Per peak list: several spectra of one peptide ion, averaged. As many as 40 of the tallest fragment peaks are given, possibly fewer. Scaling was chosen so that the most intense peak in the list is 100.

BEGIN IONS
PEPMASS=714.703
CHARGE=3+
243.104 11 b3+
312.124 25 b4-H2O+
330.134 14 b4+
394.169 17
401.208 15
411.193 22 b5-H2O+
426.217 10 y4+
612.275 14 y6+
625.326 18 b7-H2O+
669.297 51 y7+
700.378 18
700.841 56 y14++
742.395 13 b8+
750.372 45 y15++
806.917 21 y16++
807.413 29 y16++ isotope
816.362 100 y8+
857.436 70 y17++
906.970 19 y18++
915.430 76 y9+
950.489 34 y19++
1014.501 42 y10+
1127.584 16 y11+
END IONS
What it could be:
* GGQSVTLVGDTLVVFGGEGHGR - firm, 99%
Mods: none | Molecular formula: C92H148N28O31 | Theoretical neutral mass: 2141.0865 Da | Cleavages seen: 13 of 21 | Order taken from the database: G1-Q3, G9-T11, G17-E18, G19-R22

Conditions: Sample from Zea mays. Fragmentation by CID.